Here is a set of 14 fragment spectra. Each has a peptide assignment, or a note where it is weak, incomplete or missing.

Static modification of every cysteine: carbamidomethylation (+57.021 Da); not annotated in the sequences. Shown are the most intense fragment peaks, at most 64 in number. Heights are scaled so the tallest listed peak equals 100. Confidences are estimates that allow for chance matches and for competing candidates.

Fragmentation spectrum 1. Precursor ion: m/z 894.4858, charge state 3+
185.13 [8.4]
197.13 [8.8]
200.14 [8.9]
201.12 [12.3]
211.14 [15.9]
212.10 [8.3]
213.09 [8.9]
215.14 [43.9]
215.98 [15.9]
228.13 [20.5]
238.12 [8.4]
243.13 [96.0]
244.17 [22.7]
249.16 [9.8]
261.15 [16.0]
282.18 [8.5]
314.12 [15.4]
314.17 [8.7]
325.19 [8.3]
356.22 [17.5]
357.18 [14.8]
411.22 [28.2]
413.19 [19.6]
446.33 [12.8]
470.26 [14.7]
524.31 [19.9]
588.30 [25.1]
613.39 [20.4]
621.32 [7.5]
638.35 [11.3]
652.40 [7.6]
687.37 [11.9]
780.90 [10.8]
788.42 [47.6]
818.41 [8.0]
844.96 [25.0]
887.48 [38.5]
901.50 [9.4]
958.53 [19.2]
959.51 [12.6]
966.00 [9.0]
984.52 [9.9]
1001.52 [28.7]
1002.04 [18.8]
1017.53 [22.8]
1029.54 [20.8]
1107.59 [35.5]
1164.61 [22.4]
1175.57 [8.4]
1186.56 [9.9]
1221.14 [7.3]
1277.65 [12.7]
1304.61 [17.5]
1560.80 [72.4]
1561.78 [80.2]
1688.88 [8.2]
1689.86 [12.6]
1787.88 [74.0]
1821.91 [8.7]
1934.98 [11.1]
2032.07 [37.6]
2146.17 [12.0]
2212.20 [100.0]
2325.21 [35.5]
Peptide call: IEINPLAEIKPATQFEVTVETNPK
Estimated probability: 0.99
Could also be: none found
Peak identities: 2212.20 y20; 243.13 b2; 1560.80 y14; 788.42 y7; 215.14 a2; 887.48 y8; 1001.52 y18++; 411.22 int(PLAE); 588.30 y5; 844.96 y15++; 244.17 y2; 228.13 int(IN); 524.31 int(PLAEI); 356.22 b3; 211.14 int(PL); 357.18 int(EIN); 470.26 b4; 201.12 int(VT); 687.37 y6; 780.90 y14++; 901.50 y16++; 966.00 y17++; 200.14 int(IN-CO); 282.18 int(PLA); 185.13 int(LA); 212.10 int(NP); 325.19 int(INP); 1688.88 y15; 652.40 int(PLAEIK)

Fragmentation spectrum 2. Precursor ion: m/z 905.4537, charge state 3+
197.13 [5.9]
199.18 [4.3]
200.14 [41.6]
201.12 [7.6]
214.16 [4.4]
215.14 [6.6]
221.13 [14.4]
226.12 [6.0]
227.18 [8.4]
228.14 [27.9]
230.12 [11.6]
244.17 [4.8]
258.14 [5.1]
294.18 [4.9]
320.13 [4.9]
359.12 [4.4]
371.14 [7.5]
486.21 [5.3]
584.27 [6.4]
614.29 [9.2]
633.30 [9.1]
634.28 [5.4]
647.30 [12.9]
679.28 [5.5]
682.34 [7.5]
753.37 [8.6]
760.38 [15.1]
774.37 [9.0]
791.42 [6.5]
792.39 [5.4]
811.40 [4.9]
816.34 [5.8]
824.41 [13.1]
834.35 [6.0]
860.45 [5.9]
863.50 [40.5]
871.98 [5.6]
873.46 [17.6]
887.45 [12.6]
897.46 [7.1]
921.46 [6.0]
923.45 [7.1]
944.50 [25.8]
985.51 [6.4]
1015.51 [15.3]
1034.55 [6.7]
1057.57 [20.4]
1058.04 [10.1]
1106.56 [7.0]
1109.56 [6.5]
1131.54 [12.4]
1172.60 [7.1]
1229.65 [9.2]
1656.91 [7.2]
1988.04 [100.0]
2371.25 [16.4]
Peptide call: QLDEGAPLPLYEESDIALLENADAK
Estimated probability: 0.90
Could also be: none found
Peak identities: 200.14 y2-H2O; 944.50 y9; 1057.57 y10; 873.46 y8; 760.38 y7; 824.41 b8; 647.30 y6; 614.29 b6; 201.12 y2-NH3; 1172.60 y11; 1106.56 y21-NH3++; 1034.55 b10; 921.46 b9; 486.21 b4; 214.16 a2

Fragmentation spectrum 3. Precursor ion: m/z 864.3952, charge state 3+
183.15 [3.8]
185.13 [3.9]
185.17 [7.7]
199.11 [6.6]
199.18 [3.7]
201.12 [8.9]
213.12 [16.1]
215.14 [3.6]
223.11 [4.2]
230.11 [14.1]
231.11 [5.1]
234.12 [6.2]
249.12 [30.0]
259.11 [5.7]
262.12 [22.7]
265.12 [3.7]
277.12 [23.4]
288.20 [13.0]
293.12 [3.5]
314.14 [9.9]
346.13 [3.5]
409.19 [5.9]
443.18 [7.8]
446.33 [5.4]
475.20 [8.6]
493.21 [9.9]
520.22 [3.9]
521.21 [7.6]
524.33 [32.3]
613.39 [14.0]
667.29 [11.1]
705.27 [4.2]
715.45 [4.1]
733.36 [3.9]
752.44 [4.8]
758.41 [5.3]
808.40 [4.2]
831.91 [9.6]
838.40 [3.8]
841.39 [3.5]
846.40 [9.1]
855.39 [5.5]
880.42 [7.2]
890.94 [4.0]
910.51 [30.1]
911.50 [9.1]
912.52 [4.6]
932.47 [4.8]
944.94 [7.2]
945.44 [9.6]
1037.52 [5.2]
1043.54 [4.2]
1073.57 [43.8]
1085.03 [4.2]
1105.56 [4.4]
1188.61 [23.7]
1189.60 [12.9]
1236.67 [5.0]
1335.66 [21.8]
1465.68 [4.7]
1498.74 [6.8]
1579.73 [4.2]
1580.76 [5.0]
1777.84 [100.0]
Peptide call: EFFNFEPTDEFDYGTLDHVIR
Estimated probability: 0.99
Could also be: none found
Peak identities: 1777.84 y15; 1073.57 y9; 524.33 y4; 910.51 y8; 249.12 a2; 1188.61 y10; 277.12 b2; 262.12 int(FN); 1335.66 y11; 288.20 y2; 667.29 b5-H2O; 314.14 int(PTD); 945.44 y16-NH3++; 443.18 int(EPTD); 521.21 b4-NH3; 880.42 y15-H2O++; 944.94 y16-H2O++; 199.11 int(PT); 234.12 int(FN-CO); 409.19 int(FFN); 259.11 b2-H2O; 752.44 y6; 1579.73 y13; 520.22 b4-H2O; 215.14 int(TL)

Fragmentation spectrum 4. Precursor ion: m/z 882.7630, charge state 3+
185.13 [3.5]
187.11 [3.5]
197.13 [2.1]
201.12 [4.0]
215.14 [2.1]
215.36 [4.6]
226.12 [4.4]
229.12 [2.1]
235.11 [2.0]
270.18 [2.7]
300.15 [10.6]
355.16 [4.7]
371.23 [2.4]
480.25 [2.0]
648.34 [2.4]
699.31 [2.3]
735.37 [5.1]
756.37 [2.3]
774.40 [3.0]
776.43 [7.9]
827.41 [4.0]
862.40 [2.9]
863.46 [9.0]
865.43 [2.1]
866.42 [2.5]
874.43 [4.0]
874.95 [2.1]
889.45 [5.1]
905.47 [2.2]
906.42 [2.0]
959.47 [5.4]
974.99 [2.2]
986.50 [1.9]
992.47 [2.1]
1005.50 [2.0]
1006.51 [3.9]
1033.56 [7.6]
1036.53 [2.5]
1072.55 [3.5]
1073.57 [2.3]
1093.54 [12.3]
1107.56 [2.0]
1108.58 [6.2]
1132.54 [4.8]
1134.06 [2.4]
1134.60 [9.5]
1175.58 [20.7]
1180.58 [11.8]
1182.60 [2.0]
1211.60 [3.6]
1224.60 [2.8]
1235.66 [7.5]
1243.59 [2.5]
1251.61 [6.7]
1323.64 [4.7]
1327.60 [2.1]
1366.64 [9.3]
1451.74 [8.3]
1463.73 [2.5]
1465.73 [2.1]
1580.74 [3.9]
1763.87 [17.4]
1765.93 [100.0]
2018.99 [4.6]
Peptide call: GPAECLAYFSVSETTGLSPEQFKK
Estimated probability: 0.90
Could also be: none found
Peak identities: 863.46 y7; 1451.74 y13; 776.43 y6; 1033.56 y9; 1235.66 y11; 1323.64 p++; 355.16 b4; 2018.99 y18; 226.12 b3; 699.31 b7

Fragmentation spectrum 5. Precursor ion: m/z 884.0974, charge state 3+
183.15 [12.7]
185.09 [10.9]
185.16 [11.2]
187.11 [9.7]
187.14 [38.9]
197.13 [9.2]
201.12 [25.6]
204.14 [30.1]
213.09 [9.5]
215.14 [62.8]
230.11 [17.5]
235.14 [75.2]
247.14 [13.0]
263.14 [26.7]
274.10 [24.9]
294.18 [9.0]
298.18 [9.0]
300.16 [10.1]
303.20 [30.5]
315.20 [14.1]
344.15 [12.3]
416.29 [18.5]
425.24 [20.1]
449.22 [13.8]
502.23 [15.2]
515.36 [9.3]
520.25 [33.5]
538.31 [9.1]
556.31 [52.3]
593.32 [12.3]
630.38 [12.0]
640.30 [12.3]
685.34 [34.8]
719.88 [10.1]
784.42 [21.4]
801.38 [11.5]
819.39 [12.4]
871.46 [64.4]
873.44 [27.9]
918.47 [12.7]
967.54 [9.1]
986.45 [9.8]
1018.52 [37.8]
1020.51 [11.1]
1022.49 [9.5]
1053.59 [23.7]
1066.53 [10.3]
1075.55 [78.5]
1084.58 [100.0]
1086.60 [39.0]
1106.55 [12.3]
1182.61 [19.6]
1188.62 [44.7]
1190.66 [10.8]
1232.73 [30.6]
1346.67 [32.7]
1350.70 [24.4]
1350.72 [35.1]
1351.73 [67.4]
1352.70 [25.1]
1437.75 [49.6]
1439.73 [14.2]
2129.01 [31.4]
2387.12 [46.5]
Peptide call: SADFVVEAVGDDVGTLGFSVEGPSPAK
Estimated probability: 0.99
Could also be: none found
Peak identities: 1075.55 y11; 871.46 y9; 556.31 y6; 1188.62 y12; 1018.52 y10; 685.34 y7; 520.25 b5; 1346.67 y14; 201.12 y2-NH3; 274.10 b3; 784.42 y8; 502.23 b5-H2O; 315.20 y3; 918.47 b9; 819.39 b8; 1106.55 y23-H2O++; 801.38 b8-H2O; 300.16 int(VEA); 298.18 y3-NH3

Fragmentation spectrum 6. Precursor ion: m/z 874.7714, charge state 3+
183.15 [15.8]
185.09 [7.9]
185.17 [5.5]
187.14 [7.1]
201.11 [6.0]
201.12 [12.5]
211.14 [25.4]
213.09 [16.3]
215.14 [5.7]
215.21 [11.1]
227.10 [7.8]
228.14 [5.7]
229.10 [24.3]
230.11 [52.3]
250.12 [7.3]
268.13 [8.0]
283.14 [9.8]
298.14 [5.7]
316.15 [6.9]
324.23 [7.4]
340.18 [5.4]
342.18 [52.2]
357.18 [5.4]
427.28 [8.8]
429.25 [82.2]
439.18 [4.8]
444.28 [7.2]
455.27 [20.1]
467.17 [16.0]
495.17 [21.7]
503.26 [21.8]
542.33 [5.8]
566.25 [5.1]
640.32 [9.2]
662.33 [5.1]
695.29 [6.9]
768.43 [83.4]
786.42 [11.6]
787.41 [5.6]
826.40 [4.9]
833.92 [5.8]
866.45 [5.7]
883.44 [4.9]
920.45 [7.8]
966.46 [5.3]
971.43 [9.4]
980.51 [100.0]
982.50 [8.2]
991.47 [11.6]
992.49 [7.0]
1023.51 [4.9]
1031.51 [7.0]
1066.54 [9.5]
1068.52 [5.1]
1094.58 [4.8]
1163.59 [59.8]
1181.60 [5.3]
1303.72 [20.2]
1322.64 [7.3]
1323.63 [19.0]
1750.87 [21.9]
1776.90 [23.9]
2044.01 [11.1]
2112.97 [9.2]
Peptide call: QNVESLLSSIDICPPHITDAAWR
Estimated probability: 0.60
Could also be: other (prob. 0.40)
Peak identities: 1163.59 y10; 1323.63 y11; 1066.54 y9; 1181.60 y21-H2O++; 662.33 y11++

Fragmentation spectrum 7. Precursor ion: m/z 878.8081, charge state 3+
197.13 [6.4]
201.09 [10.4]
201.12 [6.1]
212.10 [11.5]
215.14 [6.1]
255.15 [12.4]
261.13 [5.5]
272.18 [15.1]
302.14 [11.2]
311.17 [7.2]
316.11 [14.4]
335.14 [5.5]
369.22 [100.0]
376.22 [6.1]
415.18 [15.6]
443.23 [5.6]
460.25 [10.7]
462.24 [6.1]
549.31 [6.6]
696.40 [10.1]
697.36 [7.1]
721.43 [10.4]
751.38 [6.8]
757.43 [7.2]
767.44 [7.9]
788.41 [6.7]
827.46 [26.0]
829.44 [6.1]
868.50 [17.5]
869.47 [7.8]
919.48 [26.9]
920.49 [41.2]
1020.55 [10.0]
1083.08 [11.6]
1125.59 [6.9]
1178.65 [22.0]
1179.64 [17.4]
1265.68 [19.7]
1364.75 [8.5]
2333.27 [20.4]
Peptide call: AEDVFPTILNAVVSPNVTAIVDPPR
Estimated probability: 0.90
Could also be: none found
Peak identities: 369.22 y3; 1178.65 y11; 1265.68 y12; 868.50 y8; 415.18 b4; 272.18 y2; 316.11 b3; 255.15 y2-NH3; 212.10 int(PN); 201.09 b2; 696.40 y6; 1364.75 y13; 767.44 y7; 311.17 int(PNV); 197.13 int(TI-H2O); 201.12 int(VT); 215.14 int(TI)

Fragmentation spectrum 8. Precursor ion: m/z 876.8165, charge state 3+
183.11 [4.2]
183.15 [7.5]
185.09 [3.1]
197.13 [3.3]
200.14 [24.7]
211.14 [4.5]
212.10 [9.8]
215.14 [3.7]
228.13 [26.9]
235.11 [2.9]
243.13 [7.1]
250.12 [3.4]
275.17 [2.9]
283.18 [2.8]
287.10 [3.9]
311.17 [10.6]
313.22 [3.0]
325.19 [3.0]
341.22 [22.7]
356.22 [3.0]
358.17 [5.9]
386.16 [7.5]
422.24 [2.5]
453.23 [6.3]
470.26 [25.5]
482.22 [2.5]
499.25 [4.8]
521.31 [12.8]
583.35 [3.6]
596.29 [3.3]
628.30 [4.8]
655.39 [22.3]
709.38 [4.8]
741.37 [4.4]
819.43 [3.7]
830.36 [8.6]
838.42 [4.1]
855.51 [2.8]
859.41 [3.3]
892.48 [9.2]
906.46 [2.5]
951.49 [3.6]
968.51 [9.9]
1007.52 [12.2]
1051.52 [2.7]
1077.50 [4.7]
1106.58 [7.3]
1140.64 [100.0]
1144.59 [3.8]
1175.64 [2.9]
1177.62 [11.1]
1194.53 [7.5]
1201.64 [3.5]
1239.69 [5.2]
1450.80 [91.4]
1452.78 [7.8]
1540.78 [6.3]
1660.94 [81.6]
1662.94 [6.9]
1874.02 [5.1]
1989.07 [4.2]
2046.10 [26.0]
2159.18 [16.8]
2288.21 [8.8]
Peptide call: NLLEIGDNVPLPNVPSTSLPSRPAK
Estimated probability: 0.99
Could also be: none found
Peak identities: 1140.64 y11; 1450.80 y14; 1660.94 y16; 228.13 b2; 2046.10 y20; 470.26 b4; 200.14 a2; 341.22 b3; 655.39 y6; 2159.18 y21; 521.31 int(PLPNV); 311.17 int(NVP); 968.51 b9; 212.10 int(PN); 2288.21 y22; 183.15 int(PL-CO); 243.13 int(LE); 453.23 b4-NH3; 211.14 int(PL); 1989.07 y19; 287.10 int(GDN); 215.14 int(LE-CO); 951.49 b9-NH3; 583.35 b5; 197.13 int(VP); 185.09 int(PS); 325.19 int(LPN); 313.22 a3; 356.22 int(LLE); 855.51 y8; 422.24 int(PLPN)

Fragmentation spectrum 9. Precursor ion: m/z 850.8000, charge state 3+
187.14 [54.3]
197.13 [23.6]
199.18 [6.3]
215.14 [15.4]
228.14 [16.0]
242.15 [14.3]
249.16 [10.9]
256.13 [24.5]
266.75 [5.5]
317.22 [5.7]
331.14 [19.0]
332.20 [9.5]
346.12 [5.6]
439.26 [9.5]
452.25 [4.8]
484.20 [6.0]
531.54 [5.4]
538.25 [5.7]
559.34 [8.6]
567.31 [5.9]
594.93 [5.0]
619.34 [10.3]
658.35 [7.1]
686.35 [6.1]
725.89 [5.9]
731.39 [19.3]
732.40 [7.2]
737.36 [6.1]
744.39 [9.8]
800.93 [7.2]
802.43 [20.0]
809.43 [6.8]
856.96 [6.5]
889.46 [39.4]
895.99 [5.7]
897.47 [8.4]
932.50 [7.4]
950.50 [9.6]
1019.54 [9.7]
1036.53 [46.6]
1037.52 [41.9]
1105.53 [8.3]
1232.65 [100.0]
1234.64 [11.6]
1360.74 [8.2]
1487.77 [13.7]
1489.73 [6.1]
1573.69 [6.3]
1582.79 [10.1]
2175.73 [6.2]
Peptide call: LYQTLLFALPGTPVFSAGDELGLK
Estimated probability: 0.90
Could also be: none found
Peak identities: 1232.65 y12; 187.14 int(TL-CO); 1036.53 y10; 889.46 y9; 256.13 int(PGT); 197.13 int(PV); 802.43 y8; 731.39 y7; 215.14 int(TL); 1487.77 y15; 249.16 a2; 619.34 b5; 744.39 y15++; 332.20 int(LFA); 559.34 y5; 800.93 y16++; 658.35 y13-H2O++; 317.22 y3; 452.25 int(PGTPV)

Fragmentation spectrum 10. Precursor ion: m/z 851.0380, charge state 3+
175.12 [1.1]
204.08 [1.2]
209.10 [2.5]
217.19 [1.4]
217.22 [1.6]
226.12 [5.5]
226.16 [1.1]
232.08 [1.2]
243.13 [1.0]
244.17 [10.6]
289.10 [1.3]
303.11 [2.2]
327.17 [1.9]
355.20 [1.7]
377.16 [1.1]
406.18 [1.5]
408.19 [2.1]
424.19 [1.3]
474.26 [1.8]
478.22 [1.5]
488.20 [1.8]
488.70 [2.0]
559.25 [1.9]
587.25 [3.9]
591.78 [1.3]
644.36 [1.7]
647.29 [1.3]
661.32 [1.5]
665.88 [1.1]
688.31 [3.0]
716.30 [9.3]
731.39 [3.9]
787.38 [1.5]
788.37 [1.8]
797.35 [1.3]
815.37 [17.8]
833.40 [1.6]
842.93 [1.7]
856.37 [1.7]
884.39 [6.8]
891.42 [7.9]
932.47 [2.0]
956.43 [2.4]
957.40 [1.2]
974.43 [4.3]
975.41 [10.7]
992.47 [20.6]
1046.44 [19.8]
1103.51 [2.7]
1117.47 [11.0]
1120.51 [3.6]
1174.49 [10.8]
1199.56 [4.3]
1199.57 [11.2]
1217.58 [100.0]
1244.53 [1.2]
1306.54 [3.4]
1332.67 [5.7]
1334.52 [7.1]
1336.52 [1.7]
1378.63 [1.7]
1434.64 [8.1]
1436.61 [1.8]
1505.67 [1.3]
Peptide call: AHSQYEVCAAGCPQTCSGLTEPK
Estimated probability: 0.99
Could also be: none found
Peak identities: 1217.58 y11; 992.47 y9; 1046.44 b9; 815.37 b7; 1199.57 y11-H2O; 1117.47 b10; 1174.49 b11; 975.41 b8; 244.17 y2; 716.30 b6; 1434.64 y13; 891.42 y8; 1334.52 b12; 226.12 int(PQ); 974.43 y18-NH3++; 731.39 y7; 587.25 b5; 688.31 a6; 1103.51 y10-NH3; 209.10 b2; 303.11 int(CAA); 408.19 b7++; 488.70 b8++ iso1; 327.17 int(PQT); 559.25 b10++; 474.26 y4; 488.20 b8++; 644.36 y6; 355.20 y3-H2O; 787.38 a7; 406.18 b4-H2O; 1505.67 y14; 289.10 int(AGC); 424.19 b4; 797.35 b7-H2O; 232.08 int(CA); 204.08 int(CA-CO); 226.16 y2-H2O

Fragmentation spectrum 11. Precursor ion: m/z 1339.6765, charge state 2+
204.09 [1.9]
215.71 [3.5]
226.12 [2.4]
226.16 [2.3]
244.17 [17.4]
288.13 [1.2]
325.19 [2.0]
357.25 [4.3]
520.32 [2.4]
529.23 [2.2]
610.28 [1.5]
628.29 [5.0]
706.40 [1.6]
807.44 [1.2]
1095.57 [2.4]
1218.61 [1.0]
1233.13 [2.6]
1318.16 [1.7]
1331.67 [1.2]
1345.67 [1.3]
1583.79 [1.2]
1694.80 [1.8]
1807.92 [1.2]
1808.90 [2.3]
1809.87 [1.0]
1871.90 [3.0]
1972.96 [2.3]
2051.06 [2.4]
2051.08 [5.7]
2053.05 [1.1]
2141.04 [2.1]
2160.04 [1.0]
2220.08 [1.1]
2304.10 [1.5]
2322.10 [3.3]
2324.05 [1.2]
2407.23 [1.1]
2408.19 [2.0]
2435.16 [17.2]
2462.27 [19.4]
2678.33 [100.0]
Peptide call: TDSPQVPLTRPGETQTYTWYLPK
Estimated probability: 0.90
Could also be: none found
Peak identities: 2678.33 p; 2462.27 y21; 244.17 y2; 2435.16 b21; 628.29 b6; 357.25 y3; 2322.10 b20; 1871.90 b17; 2051.06 y17; 520.32 y4; 1095.57 b10; 1972.96 b18; 226.16 y2-H2O; 529.23 b5; 2141.04 b19-H2O; 325.19 int(PQV); 706.40 y5; 610.28 b6-H2O; 2304.10 b20-H2O; 807.44 y6; 1583.79 y13

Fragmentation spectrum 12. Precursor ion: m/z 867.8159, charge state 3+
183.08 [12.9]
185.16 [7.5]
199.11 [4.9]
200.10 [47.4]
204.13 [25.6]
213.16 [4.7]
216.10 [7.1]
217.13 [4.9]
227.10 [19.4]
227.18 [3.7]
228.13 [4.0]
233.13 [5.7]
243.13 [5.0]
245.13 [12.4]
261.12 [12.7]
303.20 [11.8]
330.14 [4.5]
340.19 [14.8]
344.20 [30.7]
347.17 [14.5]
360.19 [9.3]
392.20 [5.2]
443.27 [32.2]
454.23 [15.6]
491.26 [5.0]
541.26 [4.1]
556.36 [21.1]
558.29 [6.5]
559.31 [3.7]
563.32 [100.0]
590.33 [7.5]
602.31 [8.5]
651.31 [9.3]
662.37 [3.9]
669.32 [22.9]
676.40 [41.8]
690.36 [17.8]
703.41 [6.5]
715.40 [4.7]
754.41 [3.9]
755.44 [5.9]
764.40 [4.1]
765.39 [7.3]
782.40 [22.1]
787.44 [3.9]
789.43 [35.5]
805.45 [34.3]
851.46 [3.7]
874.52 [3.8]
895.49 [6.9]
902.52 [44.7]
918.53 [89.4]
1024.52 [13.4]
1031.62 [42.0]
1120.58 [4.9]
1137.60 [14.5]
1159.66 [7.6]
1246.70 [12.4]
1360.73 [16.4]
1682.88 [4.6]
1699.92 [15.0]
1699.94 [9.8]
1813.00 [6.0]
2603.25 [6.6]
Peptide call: AQFPFVVIPEINSQILELPYVGK
Estimated probability: 0.99
Could also be: none found
Peak identities: 563.32 y5; 918.53 y8; 200.10 b2; 902.52 b8; 1031.62 y9; 676.40 y6; 789.43 b7; 805.45 y7; 443.27 int(PFVV); 344.20 int(PFV); 204.13 y2; 669.32 int(PEINSQ); 227.10 int(PE); 690.36 b6; 1360.73 y12; 454.23 int(PEIN); 1699.92 y15; 340.19 int(IPE); 347.17 b3; 183.08 b2-NH3; 261.12 int(PY); 245.13 int(FP); 1246.70 y11; 303.20 y3; 360.19 int(PYV); 185.16 int(VI-CO); 216.10 int(SQ); 1813.00 y16; 233.13 int(PY-CO); 392.20 int(FPF); 491.26 int(FPFV); 243.13 int(EI); 217.13 int(FP-CO); 199.11 int(PE-CO); 213.16 int(VI); 1682.88 y15-NH3; 330.14 b3-NH3; 541.26 int(PEINS); 228.13 int(IN); 662.37 a6; 787.44 y7-H2O; 874.52 a8; 227.18 int(IL)

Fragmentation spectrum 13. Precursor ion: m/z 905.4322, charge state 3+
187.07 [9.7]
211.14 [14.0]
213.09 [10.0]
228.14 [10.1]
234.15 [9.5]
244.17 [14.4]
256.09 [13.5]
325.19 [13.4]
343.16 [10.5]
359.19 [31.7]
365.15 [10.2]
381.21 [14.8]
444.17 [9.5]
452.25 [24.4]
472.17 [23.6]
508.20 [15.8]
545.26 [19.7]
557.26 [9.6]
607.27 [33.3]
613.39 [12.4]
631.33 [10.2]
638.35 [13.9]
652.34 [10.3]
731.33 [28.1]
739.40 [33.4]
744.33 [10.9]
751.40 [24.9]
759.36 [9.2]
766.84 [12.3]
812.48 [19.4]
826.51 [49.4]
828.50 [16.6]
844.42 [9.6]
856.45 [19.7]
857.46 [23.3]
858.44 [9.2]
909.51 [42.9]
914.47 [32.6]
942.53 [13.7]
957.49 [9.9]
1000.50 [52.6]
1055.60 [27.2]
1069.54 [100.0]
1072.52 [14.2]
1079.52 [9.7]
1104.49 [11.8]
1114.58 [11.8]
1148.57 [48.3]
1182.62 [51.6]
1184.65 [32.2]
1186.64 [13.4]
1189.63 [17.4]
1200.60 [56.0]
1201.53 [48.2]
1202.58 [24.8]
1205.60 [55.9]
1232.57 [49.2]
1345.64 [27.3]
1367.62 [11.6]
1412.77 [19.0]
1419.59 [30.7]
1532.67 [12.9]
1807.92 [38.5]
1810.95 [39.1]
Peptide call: ADQELM(+15.99)VYSHDNIICGITSVAFSK
Estimated probability: 0.99
Could also be: none found
Peak identities: 1069.54 y10; 1200.60 y21++; 1182.62 y11; 1232.57 b22-NH3++; 909.51 y9; 739.40 y7; 359.19 int(GITS); 1419.59 b12; 452.25 y4; 381.21 y3; 638.35 y6; 1532.67 b13; 766.84 b13++; 343.16 int(DNI); 187.07 b2; 1079.52 y19++; 557.26 b5; 234.15 y2; 444.17 b4

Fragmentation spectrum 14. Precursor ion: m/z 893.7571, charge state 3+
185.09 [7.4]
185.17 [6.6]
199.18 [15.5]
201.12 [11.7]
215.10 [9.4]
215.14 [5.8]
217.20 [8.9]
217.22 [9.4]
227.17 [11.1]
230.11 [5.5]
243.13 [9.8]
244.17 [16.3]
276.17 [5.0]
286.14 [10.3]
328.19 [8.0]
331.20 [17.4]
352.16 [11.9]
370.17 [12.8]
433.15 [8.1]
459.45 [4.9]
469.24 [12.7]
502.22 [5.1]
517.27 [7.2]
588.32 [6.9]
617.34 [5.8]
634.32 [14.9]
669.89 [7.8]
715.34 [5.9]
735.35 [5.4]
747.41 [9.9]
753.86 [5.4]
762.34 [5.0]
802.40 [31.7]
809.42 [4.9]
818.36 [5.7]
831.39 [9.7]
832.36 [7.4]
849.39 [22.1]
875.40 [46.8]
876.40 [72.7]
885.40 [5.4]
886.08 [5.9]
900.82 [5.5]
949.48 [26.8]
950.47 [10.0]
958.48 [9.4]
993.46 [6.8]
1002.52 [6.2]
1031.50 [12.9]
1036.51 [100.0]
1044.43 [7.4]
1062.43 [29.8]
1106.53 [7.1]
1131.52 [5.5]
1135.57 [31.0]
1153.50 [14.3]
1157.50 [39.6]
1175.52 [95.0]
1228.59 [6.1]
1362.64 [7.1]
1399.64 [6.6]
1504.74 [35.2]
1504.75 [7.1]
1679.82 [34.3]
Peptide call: ETTESFHTEIPGSQVSFDVAWSPK
Estimated probability: 0.90
Could also be: none found
Peak identities: 1036.51 y9; 1175.52 b10; 1157.50 b10-H2O; 1504.74 y14; 802.40 y7; 1135.57 y10; 1062.43 b9; 949.48 y8; 331.20 y3; 244.17 y2; 370.17 int(PGSQ); 469.24 int(PGSQV); 286.14 int(DVA); 243.13 int(EI); 215.10 int(DV); 185.09 int(SP); 1044.43 b9-H2O; 517.27 y4; 588.32 y5; 215.14 int(EI-CO); 809.42 y15++

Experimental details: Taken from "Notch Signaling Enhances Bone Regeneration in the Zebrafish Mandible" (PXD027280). Sample organism: Danio rerio. Protein cleavage by trypsin. MS used: Q Exactive HF. Fragment peaks have been charge-reduced to 1+ wherever their charge could be determined.